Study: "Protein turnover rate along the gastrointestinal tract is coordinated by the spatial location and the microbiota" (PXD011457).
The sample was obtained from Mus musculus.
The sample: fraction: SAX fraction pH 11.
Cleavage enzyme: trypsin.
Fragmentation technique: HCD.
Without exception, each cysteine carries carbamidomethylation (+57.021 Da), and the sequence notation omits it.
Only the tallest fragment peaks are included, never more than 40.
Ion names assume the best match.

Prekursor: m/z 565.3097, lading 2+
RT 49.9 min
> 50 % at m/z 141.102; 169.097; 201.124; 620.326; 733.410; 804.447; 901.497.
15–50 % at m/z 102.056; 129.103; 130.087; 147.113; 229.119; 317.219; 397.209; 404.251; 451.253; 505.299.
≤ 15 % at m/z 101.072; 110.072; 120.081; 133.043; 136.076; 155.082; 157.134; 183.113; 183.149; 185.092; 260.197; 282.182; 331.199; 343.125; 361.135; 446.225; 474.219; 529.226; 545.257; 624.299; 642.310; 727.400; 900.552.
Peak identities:
imm(E): 102.056
y1-H2O: 129.103
y1-NH3: 130.087
internal-PA-CO: 141.102
y1: 147.113
internal-PA: 169.097
a2: 201.124
b2: 229.119
y2: 260.197
internal-PAI: 282.182
y3: 317.219
internal-DTSG: 361.135
b4: 397.209
y4: 404.251
y9++: 451.253
y5: 505.299
y6: 620.326
y7: 733.410
y8: 804.447
y9: 901.497
Ranked matches:
- VEPAIDTSGIK (0.99)
Modified residues: none; Monoisotopic mass: 1128.6027 Da; Precursor error: +1.9 ppm; Intensity explained: 86%; Cleavages seen: 9 of 10; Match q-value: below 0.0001